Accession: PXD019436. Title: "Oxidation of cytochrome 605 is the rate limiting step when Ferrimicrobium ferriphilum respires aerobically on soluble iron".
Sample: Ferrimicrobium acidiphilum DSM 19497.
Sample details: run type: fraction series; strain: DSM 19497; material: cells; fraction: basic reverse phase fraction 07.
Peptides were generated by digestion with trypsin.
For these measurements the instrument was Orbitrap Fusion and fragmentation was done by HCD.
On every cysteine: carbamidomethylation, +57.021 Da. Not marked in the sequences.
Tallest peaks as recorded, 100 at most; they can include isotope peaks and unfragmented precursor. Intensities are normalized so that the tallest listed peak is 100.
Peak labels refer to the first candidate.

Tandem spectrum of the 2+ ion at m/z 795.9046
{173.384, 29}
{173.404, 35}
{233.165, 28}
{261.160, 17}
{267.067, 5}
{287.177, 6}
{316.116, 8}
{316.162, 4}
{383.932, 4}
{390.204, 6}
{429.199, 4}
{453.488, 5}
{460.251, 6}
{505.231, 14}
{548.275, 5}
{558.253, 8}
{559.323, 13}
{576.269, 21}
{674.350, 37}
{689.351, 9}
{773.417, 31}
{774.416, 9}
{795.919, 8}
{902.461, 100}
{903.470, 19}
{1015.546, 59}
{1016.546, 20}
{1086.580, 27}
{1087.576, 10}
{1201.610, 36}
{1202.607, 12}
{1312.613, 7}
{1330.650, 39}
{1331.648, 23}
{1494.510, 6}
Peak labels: 233.165 = a2, 261.160 = b2, 316.116 = int. EDA, 390.204 = b3, 429.199 = int. LEDA, 460.251 = y4, 505.231 = b4, 548.275 = a5, 558.253 = b5-H2O, 559.323 = y5, 576.269 = b5, 674.350 = y6, 689.351 = b6, 773.417 = y7, 774.416 = y7 isotope, 902.461 = y8, 903.470 = y8 isotope, 1015.546 = y9, 1016.546 = y9 isotope, 1086.580 = y10, 1087.576 = y10 isotope, 1201.610 = y11, 1202.607 = y11 isotope, 1330.650 = y12, 1331.648 = y12 isotope
Best match: FLEDAIEVDVDAVR (0.99)
Elemental formula: C70H111N17O25
Precursor error: +0.6 ppm
Explained intensity: 84%
Species: Ferrimicrobium acidiphilum
Neutral mass: 1589.795 Da
Residues whose order the peaks leave open: F1-L2, D11-R14